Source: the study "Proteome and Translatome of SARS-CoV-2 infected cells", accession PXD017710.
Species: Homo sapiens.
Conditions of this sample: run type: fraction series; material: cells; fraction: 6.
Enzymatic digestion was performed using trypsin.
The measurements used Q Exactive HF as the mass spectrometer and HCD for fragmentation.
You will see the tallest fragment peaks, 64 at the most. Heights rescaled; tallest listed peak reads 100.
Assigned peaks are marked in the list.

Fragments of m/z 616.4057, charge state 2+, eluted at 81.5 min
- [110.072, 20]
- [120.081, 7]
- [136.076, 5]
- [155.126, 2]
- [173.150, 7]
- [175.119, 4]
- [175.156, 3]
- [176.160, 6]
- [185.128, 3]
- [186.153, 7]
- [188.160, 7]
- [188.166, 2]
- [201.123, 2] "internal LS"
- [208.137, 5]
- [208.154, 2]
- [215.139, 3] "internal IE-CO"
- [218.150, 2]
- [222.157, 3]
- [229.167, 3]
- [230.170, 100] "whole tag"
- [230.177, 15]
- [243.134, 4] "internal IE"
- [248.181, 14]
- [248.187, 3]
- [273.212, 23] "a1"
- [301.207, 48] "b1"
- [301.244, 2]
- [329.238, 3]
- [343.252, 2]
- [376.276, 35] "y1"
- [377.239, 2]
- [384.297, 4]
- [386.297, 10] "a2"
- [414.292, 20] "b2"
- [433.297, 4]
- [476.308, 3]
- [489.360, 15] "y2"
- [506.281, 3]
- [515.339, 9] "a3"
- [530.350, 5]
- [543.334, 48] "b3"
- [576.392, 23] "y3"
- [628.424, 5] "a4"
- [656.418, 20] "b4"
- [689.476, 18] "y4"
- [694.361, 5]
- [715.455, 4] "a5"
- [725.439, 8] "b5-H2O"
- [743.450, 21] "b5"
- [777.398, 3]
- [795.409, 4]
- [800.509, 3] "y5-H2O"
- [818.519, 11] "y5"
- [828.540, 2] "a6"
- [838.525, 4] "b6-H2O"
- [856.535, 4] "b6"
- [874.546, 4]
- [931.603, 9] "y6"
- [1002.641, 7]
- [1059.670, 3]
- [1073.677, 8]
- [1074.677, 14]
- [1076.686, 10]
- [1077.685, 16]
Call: [TMT6plex]-AIELSLK[TMT6plex] (99%)
Precursor mass error: +1.2 ppm
Share of listed intensity explained: 67%
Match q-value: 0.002
Source protein: Signal transducing adapter molecule 1 (STAM, Q92783)
Taxon: Homo sapiens
Order not shown by the fragments: none